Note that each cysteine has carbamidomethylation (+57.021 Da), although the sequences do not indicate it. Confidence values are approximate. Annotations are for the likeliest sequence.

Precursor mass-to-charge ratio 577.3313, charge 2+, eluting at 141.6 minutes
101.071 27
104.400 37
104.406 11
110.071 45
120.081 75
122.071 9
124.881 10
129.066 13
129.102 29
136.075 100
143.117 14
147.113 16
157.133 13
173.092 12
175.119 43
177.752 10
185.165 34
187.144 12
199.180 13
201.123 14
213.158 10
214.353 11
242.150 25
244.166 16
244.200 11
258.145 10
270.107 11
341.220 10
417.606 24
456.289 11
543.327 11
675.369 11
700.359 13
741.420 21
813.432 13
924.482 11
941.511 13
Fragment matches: y1 = 175.12 | a2 = 185.17 | imm Q = 101.07 | y8 = 941.51 | y7 = 813.43 | y6 = 700.36 | y4 = 456.29 | y8-NH3 = 924.48 | b2 = 213.16 | b3 = 341.22
Candidates, best first:
1) VIQIDEPAIR [0.99]
Modifications: none; Calculated monoisotopic mass: 1152.6503 Da; Precursor error: -1.9 ppm; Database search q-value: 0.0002; From protein: 5-methyltetrahydropteroyltriglutamate--homocysteine methyltransferase (metE, Q7WKM7); Position in protein: 606-615; Organism: Bordetella bronchiseptica; Measured neutral mass: 1152.648 Da; Stretches of unproven order: V1-I2, D5-E6, P7-I9

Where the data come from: Organism: Bordetella bronchiseptica. Experimental condition: material: cells; medium: Stainer-Scholte medium. enzyme=trypsin. Data acquired on Q Exactive.